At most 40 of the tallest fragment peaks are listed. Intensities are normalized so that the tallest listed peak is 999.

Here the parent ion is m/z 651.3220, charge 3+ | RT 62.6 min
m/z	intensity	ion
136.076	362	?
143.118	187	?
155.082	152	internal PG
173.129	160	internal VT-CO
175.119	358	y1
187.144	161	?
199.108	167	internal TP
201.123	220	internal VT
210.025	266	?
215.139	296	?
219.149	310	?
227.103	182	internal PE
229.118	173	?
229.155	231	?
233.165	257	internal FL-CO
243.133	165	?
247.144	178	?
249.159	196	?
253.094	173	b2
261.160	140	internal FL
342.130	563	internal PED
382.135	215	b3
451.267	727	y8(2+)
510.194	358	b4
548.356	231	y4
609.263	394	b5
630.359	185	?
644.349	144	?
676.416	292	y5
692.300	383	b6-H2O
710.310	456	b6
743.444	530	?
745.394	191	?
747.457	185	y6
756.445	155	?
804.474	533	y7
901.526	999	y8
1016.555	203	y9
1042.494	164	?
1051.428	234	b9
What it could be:
- DHEQVTPEDPGAQFLIR	almost certain, 99%
Calculated monoisotopic mass: 1950.9436 Da
Precursor mass error: +0.3 ppm
Explained intensity: 66%
Species: Homo sapiens
Measured neutral mass: 1950.944 Da
Residues whose order the peaks leave open: D1-H2, P7-E8, F14-I16

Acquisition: Species: Homo sapiens. Sample details: material: lung tissue; clinical group: lung adenocarcinoma tumor; method: nanoLC-MS/MS, Q Exactive Plus, data-dependent, label-free. For these spectra the fragmentation method was HCD.